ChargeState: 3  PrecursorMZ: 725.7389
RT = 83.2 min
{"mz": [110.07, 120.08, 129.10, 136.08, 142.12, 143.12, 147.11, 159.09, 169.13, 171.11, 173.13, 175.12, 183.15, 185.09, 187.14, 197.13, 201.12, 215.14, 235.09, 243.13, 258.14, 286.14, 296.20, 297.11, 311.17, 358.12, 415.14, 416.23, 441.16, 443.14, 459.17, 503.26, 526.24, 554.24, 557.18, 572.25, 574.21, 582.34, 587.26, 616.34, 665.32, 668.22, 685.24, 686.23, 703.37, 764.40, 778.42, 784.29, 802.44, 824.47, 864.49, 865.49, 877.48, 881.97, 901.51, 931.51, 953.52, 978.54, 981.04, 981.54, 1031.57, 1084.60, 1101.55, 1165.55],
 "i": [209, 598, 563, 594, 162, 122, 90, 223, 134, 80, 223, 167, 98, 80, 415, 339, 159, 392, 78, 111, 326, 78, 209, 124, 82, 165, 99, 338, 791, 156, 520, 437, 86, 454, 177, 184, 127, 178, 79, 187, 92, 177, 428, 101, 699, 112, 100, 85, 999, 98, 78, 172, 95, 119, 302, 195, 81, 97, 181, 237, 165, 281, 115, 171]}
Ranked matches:
1. ITVVDALHEIPVK(+57.02)KGEGAEL (prob. 30%)
2. other (prob. 70%)
Ion assignments:
H immonium	110.07
a2	187.14
b2-H2O	197.13
b2	215.14
y2-H2O	243.13
internal-VDA	286.14
b3-H2O	296.20
y7	703.37
y15²⁺	824.47
y16²⁺	881.97
y17²⁺	931.51
b9	978.54
y18²⁺	981.04
y18²⁺ M+1	981.54
y19²⁺	1031.57
y10	1084.60

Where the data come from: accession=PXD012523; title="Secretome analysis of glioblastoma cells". The sample was sourced from Homo sapiens. Recorded for this sample: strain: LN308 glioblastoma cell line; material: conditioned medium (secretome); medium: serum-free DMEM; extract: ethanol-precipitated proteins, tryptic digest. Protease used: trypsin. MS instrument: Q Exactive | fragmentation: HCD.